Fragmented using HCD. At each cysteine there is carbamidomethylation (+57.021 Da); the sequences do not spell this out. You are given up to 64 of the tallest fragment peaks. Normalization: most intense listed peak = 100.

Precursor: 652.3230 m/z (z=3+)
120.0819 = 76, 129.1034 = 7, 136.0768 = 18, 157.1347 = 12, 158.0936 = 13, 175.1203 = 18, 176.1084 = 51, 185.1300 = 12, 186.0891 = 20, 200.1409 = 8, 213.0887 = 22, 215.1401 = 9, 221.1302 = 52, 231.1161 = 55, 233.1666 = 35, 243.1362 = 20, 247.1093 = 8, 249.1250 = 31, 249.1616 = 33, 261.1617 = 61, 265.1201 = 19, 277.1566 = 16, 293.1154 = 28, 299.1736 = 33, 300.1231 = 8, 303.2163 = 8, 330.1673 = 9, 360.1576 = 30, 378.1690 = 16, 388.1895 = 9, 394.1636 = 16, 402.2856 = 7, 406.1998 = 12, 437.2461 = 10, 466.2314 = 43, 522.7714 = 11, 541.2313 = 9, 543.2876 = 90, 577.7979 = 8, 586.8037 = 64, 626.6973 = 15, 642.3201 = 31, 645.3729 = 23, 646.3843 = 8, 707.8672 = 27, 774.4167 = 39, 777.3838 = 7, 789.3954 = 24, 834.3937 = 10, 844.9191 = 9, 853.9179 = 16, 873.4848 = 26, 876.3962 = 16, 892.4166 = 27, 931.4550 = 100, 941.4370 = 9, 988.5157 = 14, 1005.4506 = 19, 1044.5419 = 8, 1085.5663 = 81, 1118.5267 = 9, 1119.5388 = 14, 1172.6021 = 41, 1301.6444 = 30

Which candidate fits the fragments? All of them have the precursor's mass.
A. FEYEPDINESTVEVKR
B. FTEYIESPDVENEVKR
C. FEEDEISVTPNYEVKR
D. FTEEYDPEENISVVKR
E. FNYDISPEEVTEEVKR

FTEYIESPDVENEVKR, labeled B. Number of matched b and y ions: 3 for A, 19 for B, 3 for C, 7 for D and 3 for E.

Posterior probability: 99%
Fragment matches:
- 120.0819: imm. F
- 136.0768: imm. Y
- 158.0936: y1-NH3
- 175.1203: y1
- 213.0887: int(PD)
- 215.1401: int(IE-CO)
- 221.1302: a2
- 231.1161: b2-H2O
- 243.1362: int(IE)
- 249.1250: b2
- 249.1616: int(YI-CO)
- 265.1201: int(EY-CO)
- 277.1566: int(YI)
- 293.1154: int(EY)
- 300.1231: int(SPD)
- 303.2163: y2
- 330.1673: int(IES)
- 360.1576: b3-H2O
- 378.1690: b3
- 388.1895: int(EYI-H2O)
- 394.1636: int(TEY)
- 402.2856: y3
- 406.1998: int(EYI)
- 437.2461: y7++
- 541.2313: b4
- 543.2876: y9++
- 577.7979: y10-H2O++
- 586.8037: y10++
- 642.3201: y11-H2O++
- 645.3729: y5
- 707.8672: y12++
- 774.4167: y6
- 789.3954: y13++
- 844.9191: y14-H2O++
- 853.9179: y14++
- 873.4848: y7
- 988.5157: y8
- 1085.5663: y9
- 1172.6021: y10
- 1301.6444: y11